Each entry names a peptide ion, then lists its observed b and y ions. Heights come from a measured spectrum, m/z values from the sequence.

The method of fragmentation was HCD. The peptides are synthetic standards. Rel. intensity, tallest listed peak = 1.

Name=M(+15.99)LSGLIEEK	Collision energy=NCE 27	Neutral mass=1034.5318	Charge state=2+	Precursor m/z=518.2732
mz | Intensity | label
:-: | :-: | :-:
147.113 | 0.05 | y1+
261.127 | 0.33 | b2+
276.155 | 0.14 | y2+
348.159 | 0.08 | b3+
405.198 | 0.15 | y3+
518.282 | 0.53 | y4+
631.366 | 0.04 | y5+
688.388 | 0.26 | y6+
760.391 | 0.01 | b7+
775.420 | 1.00 | y7+
888.504 | 0.12 | y8+

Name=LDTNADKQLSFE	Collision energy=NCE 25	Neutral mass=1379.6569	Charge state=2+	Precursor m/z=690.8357
mz | Intensity | label
:-: | :-: | :-:
148.060 | 0.35 | y1+
229.118 | 0.24 | b2+
295.129 | 1.00 | y2+
330.166 | 0.09 | b3+
382.161 | 0.26 | y3+
443.717 | 0.02 | b8++
444.209 | 0.06 | b4+
495.245 | 0.06 | y4+
500.259 | 0.03 | b9++
515.246 | 0.13 | b5+
526.256 | 0.05 | y9++
543.775 | 0.11 | b10++
576.780 | 0.14 | y10++
617.309 | 0.07 | b11++
623.304 | 0.03 | y5+
630.273 | 0.09 | b6+
751.398 | 0.08 | y6+
758.368 | 0.04 | b7+
866.425 | 0.23 | y7+
886.427 | 0.15 | b8+
937.463 | 0.20 | y8+
999.511 | 0.38 | b9+
1051.505 | 0.18 | y9+
1086.543 | 0.45 | b10+
1152.553 | 0.12 | y10+
1233.611 | 0.06 | b11+
1267.580 | 0.05 | y11+

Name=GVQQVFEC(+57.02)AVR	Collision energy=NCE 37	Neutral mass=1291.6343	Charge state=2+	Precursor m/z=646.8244
mz | Intensity | label
:-: | :-: | :-:
157.097 | 0.22 | b2+
175.119 | 0.31 | y1+
274.187 | 0.06 | y2+
285.156 | 0.21 | b3+
345.224 | 0.10 | y3+
391.187 | 0.01 | y6++
413.214 | 0.06 | b4+
505.255 | 0.39 | y4+
512.283 | 0.02 | b5+
634.298 | 0.33 | y5+
781.366 | 1.00 | y6+
880.435 | 0.54 | y7+
1008.493 | 0.32 | y8+
1136.552 | 0.08 | y9+

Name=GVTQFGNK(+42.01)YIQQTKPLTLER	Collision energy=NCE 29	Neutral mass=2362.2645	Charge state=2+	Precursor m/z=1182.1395
mz | Intensity | label
:-: | :-: | :-:
157.097 | 0.04 | b2+
175.119 | 0.14 | y1+
258.145 | 0.04 | b3+
304.162 | 0.08 | y2+
386.203 | 0.05 | b4+
417.246 | 0.08 | y3+
518.293 | 0.10 | y4+
533.272 | 0.03 | b5+
631.377 | 0.02 | y5+
704.336 | 0.02 | b7+
728.430 | 1.00 | y6+
830.475 | 0.04 | y13++
856.525 | 0.17 | y7+
874.442 | 0.11 | b8+
887.497 | 0.05 | y14++
916.007 | 0.16 | y15++
957.573 | 0.17 | y8+
989.541 | 0.22 | y16++
1037.505 | 0.05 | b9+
1053.571 | 0.11 | y17++
1085.631 | 0.18 | y9+
1095.084 | 0.02 | b19++
1104.095 | 0.20 | y18++
1150.589 | 0.08 | b10+
1213.690 | 0.37 | y10+
1278.648 | 0.04 | b11+
1326.774 | 0.22 | y11+
1406.706 | 0.02 | b12+
1489.837 | 0.24 | y12+
1635.849 | 0.04 | b14+
1659.943 | 0.06 | y13+
1773.986 | 0.03 | y14+
1831.007 | 0.10 | y15+
1978.076 | 0.02 | y16+

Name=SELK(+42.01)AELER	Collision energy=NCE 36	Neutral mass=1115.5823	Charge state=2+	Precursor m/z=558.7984
mz | Intensity | label
:-: | :-: | :-:
175.119 | 0.19 | y1+
217.082 | 0.44 | b2+
304.162 | 0.06 | y2+
330.166 | 0.04 | b3+
394.219 | 0.07 | y6++
417.246 | 0.16 | y3+
450.761 | 0.03 | y7++
500.271 | 0.02 | b4+
546.288 | 0.23 | y4+
617.325 | 1.00 | y5+
787.431 | 0.59 | y6+
900.515 | 0.39 | y7+

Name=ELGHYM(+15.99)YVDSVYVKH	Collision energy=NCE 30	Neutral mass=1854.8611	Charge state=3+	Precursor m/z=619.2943
mz | Intensity | label
:-: | :-: | :-:
156.077 | 0.76 | y1+
219.111 | 0.03 | b4++
243.134 | 0.13 | b2+
273.655 | 0.14 | y4++
284.172 | 0.45 | y2+
323.190 | 0.06 | y5++
366.706 | 0.15 | y6++
374.160 | 0.06 | b6++
383.240 | 0.23 | y3+
424.219 | 0.18 | y7++
437.214 | 0.08 | b4+
455.692 | 0.12 | b7++
473.753 | 0.04 | y8++
546.303 | 0.79 | y4+
606.255 | 0.06 | b10++
645.372 | 0.21 | y5+
732.404 | 0.39 | y6+
747.313 | 0.31 | b6+
807.375 | 0.18 | y13++
847.431 | 1.00 | y7+
910.376 | 0.44 | b7+
946.499 | 0.08 | y8+
1009.445 | 0.05 | b8+
1109.563 | 0.06 | y9+
1124.472 | 0.05 | b9+
1211.504 | 0.05 | b10+